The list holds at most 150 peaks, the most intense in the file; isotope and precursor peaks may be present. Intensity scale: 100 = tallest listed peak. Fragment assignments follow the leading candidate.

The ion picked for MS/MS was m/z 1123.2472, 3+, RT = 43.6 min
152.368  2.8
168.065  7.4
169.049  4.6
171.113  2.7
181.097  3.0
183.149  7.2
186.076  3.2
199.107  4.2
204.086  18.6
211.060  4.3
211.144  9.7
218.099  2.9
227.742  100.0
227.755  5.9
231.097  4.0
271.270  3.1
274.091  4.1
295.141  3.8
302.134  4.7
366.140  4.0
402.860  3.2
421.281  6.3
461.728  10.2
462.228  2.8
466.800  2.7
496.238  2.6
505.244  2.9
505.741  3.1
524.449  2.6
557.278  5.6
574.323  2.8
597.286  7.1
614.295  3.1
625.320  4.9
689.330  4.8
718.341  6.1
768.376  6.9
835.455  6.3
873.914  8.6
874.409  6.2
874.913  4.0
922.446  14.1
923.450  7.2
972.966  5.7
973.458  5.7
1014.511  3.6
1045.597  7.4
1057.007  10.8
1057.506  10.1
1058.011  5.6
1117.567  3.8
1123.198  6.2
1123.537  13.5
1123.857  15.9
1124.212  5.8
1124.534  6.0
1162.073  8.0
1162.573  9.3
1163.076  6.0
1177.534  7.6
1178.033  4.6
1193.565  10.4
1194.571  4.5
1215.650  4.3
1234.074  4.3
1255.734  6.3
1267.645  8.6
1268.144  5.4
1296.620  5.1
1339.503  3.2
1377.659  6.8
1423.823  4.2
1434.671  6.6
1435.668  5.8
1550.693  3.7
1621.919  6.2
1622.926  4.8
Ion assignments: 557.278 = y(7)+, 614.295 = y(8)+ +G, 768.376 = y(10)+ +PG, 922.446 = y(12)+ +PG, 461.728 = y(12)++, 505.244 = y(13)++ +S, 1193.565 = y(15)+ +PS, 597.286 = y(15)++, 1377.659 = y(17)+ +PS, 689.330 = y(17)++, 1434.671 = y(18)+ +G, 873.914 = y(21)++ +PSQ, 972.966 = y(23)++ +PT, 1057.007 = y(25)++ +PA, 1162.073 = y(27)++ +PL, 625.320 = b(6)+, 835.455 = b(8)+ +PL, 1045.597 = b(10)+ +PL, 1255.734 = b(12)+ +PL, 1423.823 = b(14)+ +PA, 1621.919 = b(16)+ +PT, 496.238 = y(13)-H2O++, 1117.567 = precursor-NH3+++, 421.281 = internal-PLPL, 462.228 = y(12)++ iso1, 505.741 = y(13)++ iso1, 874.409 = y(21)++ iso1, 874.913 = y(21)++ iso2, 923.450 = y(12)+ iso1, 1057.506 = y(25)++ iso1, 1058.011 = y(25)++ iso2, 1162.573 = y(27)++ iso1, 1163.076 = y(27)++ iso2, 1194.571 = y(15)+ iso1, 1435.668 = y(18)+ iso1, 1622.926 = b(16)+ iso1
Proposed peptide: SEPTPLPLPLPLPAPTPSQGPSPSSPGPGGPGGGGGR
Estimated confidence: highly likely, 90%
Elemental formula: C149H235N41O48 | Monoisotopic mass: 3366.7208 Da | Precursor mass error: -0.3 ppm | Explained intensity: 42% | Cleavages seen: 14 of 36

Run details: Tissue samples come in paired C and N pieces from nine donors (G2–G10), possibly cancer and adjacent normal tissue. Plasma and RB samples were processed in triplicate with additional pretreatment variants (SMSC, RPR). Protease: trypsin. Peptides were fragmented with HCD.